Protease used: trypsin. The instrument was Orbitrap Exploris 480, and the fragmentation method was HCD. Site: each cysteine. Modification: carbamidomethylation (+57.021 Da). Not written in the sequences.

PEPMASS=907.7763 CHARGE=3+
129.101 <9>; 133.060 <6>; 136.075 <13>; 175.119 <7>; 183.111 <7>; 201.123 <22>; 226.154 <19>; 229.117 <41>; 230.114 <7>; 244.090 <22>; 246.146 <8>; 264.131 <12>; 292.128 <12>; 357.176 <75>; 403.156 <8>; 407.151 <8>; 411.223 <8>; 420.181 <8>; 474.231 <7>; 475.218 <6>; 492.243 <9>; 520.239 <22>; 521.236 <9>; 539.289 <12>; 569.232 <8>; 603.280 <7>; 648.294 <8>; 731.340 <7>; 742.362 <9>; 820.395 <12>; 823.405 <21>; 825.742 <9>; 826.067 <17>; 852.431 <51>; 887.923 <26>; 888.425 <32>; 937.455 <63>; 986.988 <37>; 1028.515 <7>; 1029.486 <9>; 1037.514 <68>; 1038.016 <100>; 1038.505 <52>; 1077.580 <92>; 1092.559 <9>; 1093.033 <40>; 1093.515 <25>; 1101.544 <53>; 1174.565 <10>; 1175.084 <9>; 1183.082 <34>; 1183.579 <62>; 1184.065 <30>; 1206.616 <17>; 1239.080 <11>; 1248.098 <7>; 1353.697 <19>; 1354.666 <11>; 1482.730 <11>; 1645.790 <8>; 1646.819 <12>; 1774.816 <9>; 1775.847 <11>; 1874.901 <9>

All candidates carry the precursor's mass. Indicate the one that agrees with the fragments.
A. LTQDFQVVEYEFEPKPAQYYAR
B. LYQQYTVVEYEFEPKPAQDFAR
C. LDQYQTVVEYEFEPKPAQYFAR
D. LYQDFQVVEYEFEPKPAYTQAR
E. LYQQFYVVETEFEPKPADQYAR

C

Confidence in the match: 0.99
Interpreted peaks: y1 175.12, y7 852.43, y9 1077.58, y9^2+ 539.29, y10 1206.62, y11 1353.70, y12 1482.73, y13 1645.79, y13^2+ 823.41, y14 1774.82, y14^2+ 887.92, y15^2+ 937.46, y16^2+ 986.99, y17^2+ 1037.51, y18^2+ 1101.54, y19^2+ 1183.08, b2 229.12, b3 357.18, b4 520.24, b5 648.29, y17-H2O^2+ 1028.52, y18-NH3^2+ 1093.03, y19-NH3^2+ 1174.57, b6-H2O 731.34, a2 201.12, a4 492.24, int(PK) 226.15, int(QT) 230.11, int(DQ) 244.09, int(QY-CO) 264.13, int(QY) 292.13, int(DQY) 407.15, int(QYQT) 521.24, imm Y 136.08, y14^2+ isotope 888.43, y17^2+ isotope 1038.02, y19^2+ isotope 1183.58